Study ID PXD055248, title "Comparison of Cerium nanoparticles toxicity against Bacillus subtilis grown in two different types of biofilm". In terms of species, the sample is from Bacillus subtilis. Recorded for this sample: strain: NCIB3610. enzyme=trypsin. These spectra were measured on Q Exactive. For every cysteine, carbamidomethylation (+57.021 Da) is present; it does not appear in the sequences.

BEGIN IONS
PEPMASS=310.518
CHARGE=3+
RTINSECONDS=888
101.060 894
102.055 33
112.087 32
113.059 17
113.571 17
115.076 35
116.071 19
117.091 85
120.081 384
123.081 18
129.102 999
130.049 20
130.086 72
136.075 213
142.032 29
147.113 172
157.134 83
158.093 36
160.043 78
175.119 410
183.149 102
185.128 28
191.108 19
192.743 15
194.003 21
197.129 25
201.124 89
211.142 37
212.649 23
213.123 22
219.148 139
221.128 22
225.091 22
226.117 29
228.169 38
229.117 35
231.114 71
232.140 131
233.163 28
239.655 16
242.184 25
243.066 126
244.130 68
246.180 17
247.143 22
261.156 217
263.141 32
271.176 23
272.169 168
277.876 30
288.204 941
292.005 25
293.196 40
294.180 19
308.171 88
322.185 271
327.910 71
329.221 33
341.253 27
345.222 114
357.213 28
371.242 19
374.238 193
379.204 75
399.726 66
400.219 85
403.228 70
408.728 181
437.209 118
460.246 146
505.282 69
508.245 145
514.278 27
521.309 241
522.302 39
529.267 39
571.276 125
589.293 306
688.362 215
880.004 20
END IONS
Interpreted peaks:
102.06	imm. E
112.09	imm. R-NH3
158.09	y1-NH3+
175.12	y1+
242.18	b2+
271.18	y2-NH3+
288.20	y2+
341.25	b3+
357.21	int. KVE
399.73	y7-H2O++
400.22	y7-NH3++
403.23	y3+
408.73	y7++
460.25	y4+
571.28	y5-H2O+
589.29	y5+
688.36	y6+
Candidate peptides:
1) LKVEGDLR: 99%
Modified residues: none; Monoisotopic mass: 928.5342 Da; Share of listed intensity explained: 30%; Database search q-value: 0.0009; Protein match: Small ribosomal subunit protein uS13 (rpsM, P20282); Location: 63-70; Species: Bacillus subtilis; Neutral mass: 928.532 Da; Residues the ladder does not order: none